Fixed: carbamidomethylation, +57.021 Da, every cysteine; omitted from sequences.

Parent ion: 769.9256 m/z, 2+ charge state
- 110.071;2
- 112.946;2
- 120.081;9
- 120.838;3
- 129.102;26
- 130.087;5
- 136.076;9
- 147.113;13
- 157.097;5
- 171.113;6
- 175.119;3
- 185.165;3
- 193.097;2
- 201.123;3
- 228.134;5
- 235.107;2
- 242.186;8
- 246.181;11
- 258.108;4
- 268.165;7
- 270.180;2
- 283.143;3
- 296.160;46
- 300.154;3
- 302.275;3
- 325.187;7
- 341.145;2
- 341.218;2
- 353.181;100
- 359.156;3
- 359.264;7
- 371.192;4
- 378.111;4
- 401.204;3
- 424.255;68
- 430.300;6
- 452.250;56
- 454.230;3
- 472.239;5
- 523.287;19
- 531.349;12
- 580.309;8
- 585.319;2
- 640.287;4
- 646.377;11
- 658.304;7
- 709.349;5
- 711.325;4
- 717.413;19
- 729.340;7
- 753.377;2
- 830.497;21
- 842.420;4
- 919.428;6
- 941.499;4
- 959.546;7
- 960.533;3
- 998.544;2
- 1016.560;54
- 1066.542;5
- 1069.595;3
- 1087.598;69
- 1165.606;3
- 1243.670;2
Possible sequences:
#1 (pyro)-QALGVAGELADTAIVK (prob. 99%)
PTMs: cyclisation to pyroglutamate on the N-terminus
Monoisotopic mass: 1537.8352 Da
Explained intensity: 84%
Bonds covered: 13 of 15
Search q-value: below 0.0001
Source protein: Uncharacterized protein (Esi_0474_0004, D7G2F4)
Location: 145-160
Taxon: Ectocarpus siliculosus
Neutral mass: 1537.837 Da
Stretches of unproven order: Q1-L3
Assigned peaks:
- 110.071;2 "n/a"
- 112.946;2 "n/a"
- 120.081;9 "n/a"
- 120.838;3 "n/a"
- 129.102;26 "y1-H2O"
- 130.087;5 "y1-NH3"
- 136.076;9 "n/a"
- 147.113;13 "y1"
- 157.097;5 "GV internal"
- 171.113;6 "LG internal"
- 175.119;3 "n/a"
- 185.165;3 "n/a"
- 193.097;2 "n/a"
- 201.123;3 "n/a"
- 228.134;5 "GVA internal"
- 235.107;2 "n/a"
- 242.186;8 "n/a"
- 246.181;11 "y2"
- 258.108;4 "AGE internal"
- 268.165;7 "a3"
- 270.180;2 "LGV internal"
- 283.143;3 "n/a"
- 296.160;46 "b3"
- 300.154;3 "GEL internal"
- 302.275;3 "n/a"
- 325.187;7 "a4"
- 341.145;2 "n/a"
- 341.218;2 "ALGV internal"
- 353.181;100 "b4"
- 359.156;3 "ADTA internal"
- 359.264;7 "y3"
- 371.192;4 "AGEL internal"
- 378.111;4 "n/a"
- 401.204;3 "LADT internal"
- 424.255;68 "a5"
- 430.300;6 "y4"
- 452.250;56 "b5"
- 454.230;3 "n/a"
- 472.239;5 "n/a"
- 523.287;19 "b6"
- 531.349;12 "y5"
- 580.309;8 "b7"
- 585.319;2 "y12-NH3²⁺"
- 640.287;4 "n/a"
- 646.377;11 "y6"
- 658.304;7 "n/a"
- 709.349;5 "b8"
- 711.325;4 "n/a"
- 717.413;19 "y7"
- 729.340;7 "n/a"
- 753.377;2 "n/a"
- 830.497;21 "y8"
- 842.420;4 "n/a"
- 919.428;6 "n/a"
- 941.499;4 "n/a"
- 959.546;7 "y9"
- 960.533;3 "n/a"
- 998.544;2 "y10-H2O"
- 1016.560;54 "y10"
- 1066.542;5 "n/a"
- 1069.595;3 "y11-H2O"
- 1087.598;69 "y11"
- 1165.606;3 "n/a"
- 1243.670;2 "n/a"

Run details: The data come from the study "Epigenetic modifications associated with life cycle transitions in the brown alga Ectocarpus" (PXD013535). Taxon: Ectocarpus siliculosus. Sample details: strain: Ec32; material: histones from isolated nuclei; extract: acid-extracted histones, SDS-PAGE gel band, protease digest. The peptides come from proteins digested with trypsin. Setup: Q Exactive HF-X, HCD.